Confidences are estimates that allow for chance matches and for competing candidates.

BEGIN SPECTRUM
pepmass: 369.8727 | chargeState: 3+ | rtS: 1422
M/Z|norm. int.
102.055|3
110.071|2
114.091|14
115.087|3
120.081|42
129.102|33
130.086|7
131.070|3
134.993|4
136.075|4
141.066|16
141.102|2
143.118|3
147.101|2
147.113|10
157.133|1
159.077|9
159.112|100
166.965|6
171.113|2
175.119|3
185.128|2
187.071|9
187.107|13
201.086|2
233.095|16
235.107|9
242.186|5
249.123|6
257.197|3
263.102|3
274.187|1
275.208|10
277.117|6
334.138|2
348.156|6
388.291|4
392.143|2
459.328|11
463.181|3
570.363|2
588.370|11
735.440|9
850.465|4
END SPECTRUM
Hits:
1. SVADFEALKK (0.99)
Formula: C50H82N12O16 | Precursor error: -0.8 ppm | Bond coverage: 8 of 9 | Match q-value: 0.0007 | Protein match: Uncharacterized protein (PCOR1329_LOCUS1615, A0ABN9PJ86) | Observed mass: 1106.596 Da | Order not fixed by the main ion series: S1-V2
Interpreted peaks: Imm-E 102.055, Imm-F 120.081, y1-H2O+ 129.102, y1-NH3+ 130.086, VA-CO internal 143.118, y1+ 147.113, AL-CO internal 157.133, AD-CO internal 159.077, a2+ 159.112, VA internal 171.113, AL internal 185.128, AD internal 187.071, b2+ 187.107, EA internal 201.086, DF-CO internal 235.107, LK internal 242.186, FE-CO internal 249.123, y2-H2O+ 257.197, DF internal 263.102, y2+ 275.208, FE internal 277.117, ADF internal 334.138, FEA internal 348.156, y3+ 388.291, DFE internal 392.143, y4+ 459.328, ADFE internal 463.181, y5-H2O+ 570.363, y5+ 588.370, y6+ 735.440, y7+ 850.465

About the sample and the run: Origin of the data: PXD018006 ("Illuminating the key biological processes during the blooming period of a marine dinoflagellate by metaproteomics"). Sample origin: Prorocentrum donghaiense. Recorded for this sample: material: cells (field phytoplankton); setting: coastal sea, dinoflagellate bloom area; extract: tryptic peptides, high-pH reversed-phase fraction. Digest: trypsin. Fragment spectra were generated by HCD and measured on Q Exactive HF.